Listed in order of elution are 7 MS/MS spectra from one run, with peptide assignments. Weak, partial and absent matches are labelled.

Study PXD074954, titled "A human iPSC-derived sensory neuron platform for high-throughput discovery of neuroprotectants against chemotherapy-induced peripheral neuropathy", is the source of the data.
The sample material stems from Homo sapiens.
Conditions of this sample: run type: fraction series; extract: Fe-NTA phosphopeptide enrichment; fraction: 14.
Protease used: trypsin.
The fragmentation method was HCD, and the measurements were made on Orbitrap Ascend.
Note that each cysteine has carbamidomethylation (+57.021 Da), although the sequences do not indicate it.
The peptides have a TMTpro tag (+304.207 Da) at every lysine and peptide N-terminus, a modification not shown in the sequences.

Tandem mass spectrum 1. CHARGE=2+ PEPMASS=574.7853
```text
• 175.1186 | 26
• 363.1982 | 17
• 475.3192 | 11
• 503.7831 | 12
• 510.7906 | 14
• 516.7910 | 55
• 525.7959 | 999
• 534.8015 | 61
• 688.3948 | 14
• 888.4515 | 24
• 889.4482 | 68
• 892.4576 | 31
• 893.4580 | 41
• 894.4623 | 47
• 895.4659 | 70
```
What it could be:
1) GLSGS(+79.97)TSR: possible
2) GLS(+79.97)GSTSR: possible
The site of the modification is ambiguous.
Labelled peaks for the leading candidate:
175.12 y1+
363.20 y3+
475.32 b2+
688.39 b5-H3PO4+
525.80 precursor-H3PO4++

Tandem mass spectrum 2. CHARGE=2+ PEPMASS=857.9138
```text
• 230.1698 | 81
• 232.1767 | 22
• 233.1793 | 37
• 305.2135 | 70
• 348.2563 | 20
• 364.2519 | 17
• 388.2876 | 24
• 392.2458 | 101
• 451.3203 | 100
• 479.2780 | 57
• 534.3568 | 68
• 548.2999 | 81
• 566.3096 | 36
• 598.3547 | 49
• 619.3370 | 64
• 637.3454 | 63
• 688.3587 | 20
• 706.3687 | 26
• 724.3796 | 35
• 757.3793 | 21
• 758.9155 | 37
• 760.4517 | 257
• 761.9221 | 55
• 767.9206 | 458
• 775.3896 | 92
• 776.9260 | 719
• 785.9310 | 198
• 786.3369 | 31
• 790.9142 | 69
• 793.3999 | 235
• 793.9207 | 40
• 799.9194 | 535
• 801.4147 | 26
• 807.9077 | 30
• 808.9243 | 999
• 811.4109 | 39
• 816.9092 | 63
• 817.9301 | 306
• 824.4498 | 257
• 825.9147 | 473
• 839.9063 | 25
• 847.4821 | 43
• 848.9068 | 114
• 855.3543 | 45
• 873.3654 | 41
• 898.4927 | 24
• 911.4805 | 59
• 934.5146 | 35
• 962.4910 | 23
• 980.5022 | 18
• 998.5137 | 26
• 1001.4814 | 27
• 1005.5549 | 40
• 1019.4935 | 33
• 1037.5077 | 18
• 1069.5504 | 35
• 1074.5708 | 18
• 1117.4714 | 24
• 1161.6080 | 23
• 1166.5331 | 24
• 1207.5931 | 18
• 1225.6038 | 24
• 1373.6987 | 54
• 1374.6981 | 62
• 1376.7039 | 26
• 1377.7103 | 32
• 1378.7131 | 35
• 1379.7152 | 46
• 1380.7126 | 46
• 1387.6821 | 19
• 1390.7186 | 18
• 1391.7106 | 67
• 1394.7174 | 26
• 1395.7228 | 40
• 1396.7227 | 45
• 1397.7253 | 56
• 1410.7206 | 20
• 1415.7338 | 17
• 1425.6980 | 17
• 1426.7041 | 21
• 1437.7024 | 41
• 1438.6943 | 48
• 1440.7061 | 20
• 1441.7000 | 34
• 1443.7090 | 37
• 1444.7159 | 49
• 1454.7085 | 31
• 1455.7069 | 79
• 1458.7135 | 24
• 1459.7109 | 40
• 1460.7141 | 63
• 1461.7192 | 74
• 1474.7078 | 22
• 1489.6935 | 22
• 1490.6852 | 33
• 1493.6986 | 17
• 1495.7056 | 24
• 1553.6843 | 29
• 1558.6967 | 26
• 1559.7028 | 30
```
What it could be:
1) SSS(+79.97)ASSPEM(+15.99)K: likely
2) SSSAS(+79.97)SPEM(+15.99)K: unlikely
3) SSSASS(+79.97)PEM(+15.99)K: unlikely
The site of the modification is ambiguous.
Labelled peaks for the leading candidate:
451.32 y1+
598.35 y2+
824.45 y4+
911.48 y5+
998.51 y6+
1069.55 y7+
392.25 b1+
479.28 b2+
1117.47 b8+
534.36 y2-CH4SO+
760.45 y4-CH4SO+
847.48 y5-CH4SO+
934.51 y6-CH4SO+
980.50 y6-H2O+
1005.55 y7-CH4SO+
1225.60 y9-H3PO4+
548.30 b3-H3PO4+
619.34 b4-H3PO4+
706.37 b5-H3PO4+
786.34 b5-H2O+
793.40 b6-H3PO4+
873.37 b6-H2O+
1019.49 b8-H3PO4+
1166.53 b9-H3PO4+
364.25 a1+
808.92 precursor-H3PO4++
825.91 precursor-CH4SO++
848.91 precursor-H2O++
305.21 intact tag

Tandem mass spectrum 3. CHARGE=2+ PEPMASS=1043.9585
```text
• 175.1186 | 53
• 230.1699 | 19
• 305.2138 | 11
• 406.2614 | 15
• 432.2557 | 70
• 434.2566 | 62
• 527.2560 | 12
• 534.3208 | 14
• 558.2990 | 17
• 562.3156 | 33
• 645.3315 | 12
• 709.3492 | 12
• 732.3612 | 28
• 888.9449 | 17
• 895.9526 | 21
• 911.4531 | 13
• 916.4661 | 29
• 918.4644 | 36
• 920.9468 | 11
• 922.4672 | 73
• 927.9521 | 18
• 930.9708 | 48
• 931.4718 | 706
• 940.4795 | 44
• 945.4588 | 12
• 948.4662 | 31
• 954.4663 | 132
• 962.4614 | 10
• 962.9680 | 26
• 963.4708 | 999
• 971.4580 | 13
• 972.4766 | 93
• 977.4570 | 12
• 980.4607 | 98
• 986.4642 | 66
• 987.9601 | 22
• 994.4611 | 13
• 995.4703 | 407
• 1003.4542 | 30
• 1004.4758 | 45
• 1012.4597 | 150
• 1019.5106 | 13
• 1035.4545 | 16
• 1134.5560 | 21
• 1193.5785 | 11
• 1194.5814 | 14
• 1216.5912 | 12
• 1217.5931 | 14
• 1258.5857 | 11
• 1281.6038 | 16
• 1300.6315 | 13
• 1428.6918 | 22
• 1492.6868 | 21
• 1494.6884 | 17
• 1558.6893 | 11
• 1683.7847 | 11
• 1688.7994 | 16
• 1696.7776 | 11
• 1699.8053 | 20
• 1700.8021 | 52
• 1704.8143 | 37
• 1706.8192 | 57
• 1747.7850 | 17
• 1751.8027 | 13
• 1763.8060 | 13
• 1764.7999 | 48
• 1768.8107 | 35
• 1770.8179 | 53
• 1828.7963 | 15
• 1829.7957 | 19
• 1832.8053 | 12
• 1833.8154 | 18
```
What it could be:
1) EQM(+15.99)M(+15.99)NSSISSGS(+79.97)GSLR: possible
2) EQM(+15.99)M(+15.99)NSSISS(+79.97)GSGSLR: unlikely
3) EQM(+15.99)M(+15.99)NSSIS(+79.97)SGSGSLR: unlikely
The site of the modification is ambiguous.
Labelled peaks for the leading candidate:
175.12 y1+
432.26 y4+
434.26 b1+
562.32 b2+
709.35 b3+
558.30 y6-H3PO4+
645.33 y7-H3PO4+
732.36 y8-H3PO4+
1019.51 y11-H3PO4+
1193.58 b8-CH4SO+
406.26 a1+
534.32 a2+
305.21 intact tag
1194.58 b8-CH4SO+ iso1

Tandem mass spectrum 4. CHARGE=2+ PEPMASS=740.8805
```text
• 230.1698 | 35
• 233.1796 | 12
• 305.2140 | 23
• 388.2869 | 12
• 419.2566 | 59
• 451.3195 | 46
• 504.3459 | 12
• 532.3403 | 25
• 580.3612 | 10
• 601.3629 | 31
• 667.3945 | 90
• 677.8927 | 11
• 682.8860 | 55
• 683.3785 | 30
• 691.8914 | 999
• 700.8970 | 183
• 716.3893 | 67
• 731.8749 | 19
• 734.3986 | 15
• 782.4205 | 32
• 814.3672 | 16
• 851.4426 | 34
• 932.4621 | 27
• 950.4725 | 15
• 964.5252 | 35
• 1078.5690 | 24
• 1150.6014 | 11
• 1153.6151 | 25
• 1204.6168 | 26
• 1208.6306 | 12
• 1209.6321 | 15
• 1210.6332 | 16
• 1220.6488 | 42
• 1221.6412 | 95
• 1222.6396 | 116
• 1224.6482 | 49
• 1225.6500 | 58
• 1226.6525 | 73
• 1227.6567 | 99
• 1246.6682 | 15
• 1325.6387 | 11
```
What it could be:
1) NLS(+79.97)DSEK: confident
Labelled peaks:
451.32 y1+
580.36 y2+
667.39 y3+
782.42 y4+
419.26 b1+
532.34 b2+
814.37 b4+
851.44 y5-H3PO4+
964.53 y6-H3PO4+
601.36 b3-H3PO4+
716.39 b4-H3PO4+
932.46 b6-H3PO4+
504.35 a2+
691.89 precursor-H3PO4++
731.87 precursor-H2O++
305.21 intact tag

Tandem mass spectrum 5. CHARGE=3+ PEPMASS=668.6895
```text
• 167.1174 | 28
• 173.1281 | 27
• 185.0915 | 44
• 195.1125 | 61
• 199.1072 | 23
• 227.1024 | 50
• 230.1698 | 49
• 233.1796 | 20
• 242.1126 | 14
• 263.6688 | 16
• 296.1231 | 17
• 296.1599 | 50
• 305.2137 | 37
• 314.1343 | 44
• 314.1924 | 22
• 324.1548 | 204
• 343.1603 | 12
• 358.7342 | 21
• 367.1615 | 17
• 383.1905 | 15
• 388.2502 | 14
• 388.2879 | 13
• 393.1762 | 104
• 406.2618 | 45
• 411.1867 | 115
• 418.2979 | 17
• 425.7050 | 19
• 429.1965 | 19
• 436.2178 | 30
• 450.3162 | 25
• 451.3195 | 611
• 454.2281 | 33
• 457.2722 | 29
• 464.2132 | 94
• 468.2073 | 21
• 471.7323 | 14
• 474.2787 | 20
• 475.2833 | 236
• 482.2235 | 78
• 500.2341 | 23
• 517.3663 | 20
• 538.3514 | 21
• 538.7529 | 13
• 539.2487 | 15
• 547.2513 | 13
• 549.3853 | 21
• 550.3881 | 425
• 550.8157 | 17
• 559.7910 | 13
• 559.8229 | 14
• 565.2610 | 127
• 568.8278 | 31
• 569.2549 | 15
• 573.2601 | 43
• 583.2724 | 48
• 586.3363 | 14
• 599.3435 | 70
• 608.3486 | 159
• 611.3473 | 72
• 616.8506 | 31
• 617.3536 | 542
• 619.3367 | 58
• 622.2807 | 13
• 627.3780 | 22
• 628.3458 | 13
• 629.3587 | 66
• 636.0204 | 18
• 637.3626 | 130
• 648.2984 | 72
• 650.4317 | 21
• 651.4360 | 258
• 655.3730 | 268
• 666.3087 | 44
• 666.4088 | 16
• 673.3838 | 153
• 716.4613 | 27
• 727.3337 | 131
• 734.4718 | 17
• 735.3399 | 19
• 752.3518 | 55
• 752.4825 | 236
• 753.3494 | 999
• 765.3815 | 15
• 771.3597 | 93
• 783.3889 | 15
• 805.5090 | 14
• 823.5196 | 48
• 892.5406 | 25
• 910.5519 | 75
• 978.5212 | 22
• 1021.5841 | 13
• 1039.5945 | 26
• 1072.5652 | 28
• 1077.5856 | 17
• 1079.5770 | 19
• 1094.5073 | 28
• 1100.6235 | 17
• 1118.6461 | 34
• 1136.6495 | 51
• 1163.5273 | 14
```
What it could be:
1) TS(+79.97)PTPPESATTVK: confident
Labelled peaks:
451.32 y1+
550.39 y2+
651.44 y3+
752.48 y4+
823.52 y5+
910.55 y6+
1039.59 y7+
1136.65 y8+
568.83 y8++
617.35 y9++
406.26 b1+
573.26 b2+
771.36 b4+
1094.51 b7+
734.47 y4-H2O+
805.51 y5-H2O+
892.54 y6-H2O+
1021.58 y7-H2O+
1118.65 y8-H2O+
559.82 y8-H2O++
608.35 y9-H2O++
475.28 b2-H3PO4+
673.38 b4-H3PO4+
753.35 b4-H2O+
1163.53 b8-H2O+
167.12 internal-PP-CO
195.11 internal-PP
199.11 internal-PT
227.10 internal-PE
296.12 internal-PES-H2O
296.16 internal-PTP
314.13 internal-PES
324.15 internal-PPE
411.19 internal-PPES
482.22 internal-PPESA
583.27 internal-PPESAT
305.21 intact tag

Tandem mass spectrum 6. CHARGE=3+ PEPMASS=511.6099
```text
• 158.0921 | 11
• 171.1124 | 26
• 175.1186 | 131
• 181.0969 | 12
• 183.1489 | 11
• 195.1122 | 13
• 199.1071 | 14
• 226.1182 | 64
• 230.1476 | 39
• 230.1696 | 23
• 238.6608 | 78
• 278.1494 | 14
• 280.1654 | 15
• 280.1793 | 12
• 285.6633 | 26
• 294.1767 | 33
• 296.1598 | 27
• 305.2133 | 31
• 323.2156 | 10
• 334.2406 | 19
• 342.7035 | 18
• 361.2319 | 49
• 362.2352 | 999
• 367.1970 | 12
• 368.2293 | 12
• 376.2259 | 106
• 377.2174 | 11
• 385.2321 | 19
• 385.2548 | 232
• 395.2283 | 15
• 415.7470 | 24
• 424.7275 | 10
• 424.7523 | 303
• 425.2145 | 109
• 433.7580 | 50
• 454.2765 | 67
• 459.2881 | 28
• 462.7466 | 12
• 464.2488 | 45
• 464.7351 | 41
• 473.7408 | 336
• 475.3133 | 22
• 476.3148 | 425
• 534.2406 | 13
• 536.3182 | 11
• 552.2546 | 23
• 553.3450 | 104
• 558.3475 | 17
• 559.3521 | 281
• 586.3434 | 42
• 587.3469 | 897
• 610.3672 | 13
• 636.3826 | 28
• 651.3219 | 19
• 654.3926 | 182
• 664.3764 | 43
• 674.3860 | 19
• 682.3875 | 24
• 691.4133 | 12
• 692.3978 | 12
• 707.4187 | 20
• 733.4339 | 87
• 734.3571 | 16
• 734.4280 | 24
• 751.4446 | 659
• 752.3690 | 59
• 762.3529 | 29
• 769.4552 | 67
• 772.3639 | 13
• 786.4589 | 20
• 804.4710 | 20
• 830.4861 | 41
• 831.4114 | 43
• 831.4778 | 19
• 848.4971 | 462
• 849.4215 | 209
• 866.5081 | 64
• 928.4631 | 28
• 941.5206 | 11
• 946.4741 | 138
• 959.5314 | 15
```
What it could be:
1) GPQPPTVS(+79.97)PIR: confident
Labelled peaks:
175.12 y1+
385.25 y3+
552.25 y4+
651.32 y5+
752.37 y6+
849.42 y7+
425.21 y7++
946.47 y8+
473.74 y8++
362.24 b1+
459.29 b2+
587.35 b3+
158.09 y1-NH3+
368.23 y3-NH3+
454.28 y4-H3PO4+
534.24 y4-H2O+
553.35 y5-H3PO4+
654.39 y6-H3PO4+
734.36 y6-H2O+
751.44 y7-H3PO4+
831.41 y7-H2O+
376.23 y7-H3PO4++
848.50 y8-H3PO4+
928.46 y8-H2O+
424.75 y8-H3PO4++
464.74 y8-H2O++
334.24 a1+
559.35 a3+
171.11 internal-PT-CO
181.10 internal-PT-H2O
195.11 internal-PP
199.11 internal-PT
226.12 internal-PQ
278.15 internal-PPT-H2O
296.16 internal-PPT
395.23 internal-PPTV
305.21 intact tag

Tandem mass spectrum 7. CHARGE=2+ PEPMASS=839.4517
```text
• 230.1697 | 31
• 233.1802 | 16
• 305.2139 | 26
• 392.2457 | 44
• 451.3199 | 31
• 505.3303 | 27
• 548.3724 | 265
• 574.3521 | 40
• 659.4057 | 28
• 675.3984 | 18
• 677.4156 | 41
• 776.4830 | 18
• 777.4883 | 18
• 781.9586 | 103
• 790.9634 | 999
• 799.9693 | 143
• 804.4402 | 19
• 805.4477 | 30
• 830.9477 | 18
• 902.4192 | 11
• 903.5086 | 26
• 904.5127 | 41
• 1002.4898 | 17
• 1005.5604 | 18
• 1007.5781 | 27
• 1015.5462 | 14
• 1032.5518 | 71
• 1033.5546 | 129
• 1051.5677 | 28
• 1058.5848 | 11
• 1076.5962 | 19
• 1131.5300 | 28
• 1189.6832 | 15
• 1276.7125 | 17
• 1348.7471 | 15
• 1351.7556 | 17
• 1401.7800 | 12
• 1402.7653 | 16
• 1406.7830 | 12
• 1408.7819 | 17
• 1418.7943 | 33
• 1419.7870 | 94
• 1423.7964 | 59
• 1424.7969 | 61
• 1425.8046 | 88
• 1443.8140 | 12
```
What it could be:
1) SLS(+79.97)TEVEPK: probable
2) SLST(+79.97)EVEPK: unlikely
The site of the modification is ambiguous.
Labelled peaks for the leading candidate:
451.32 y1+
548.37 y2+
677.42 y3+
776.48 y4+
392.25 b1+
505.33 b2+
902.42 b5+
659.41 y3-H2O+
574.35 b3-H3PO4+
675.40 b4-H3PO4+
804.44 b5-H3PO4+
903.51 b6-H3PO4+
1032.55 b7-H3PO4+
305.21 intact tag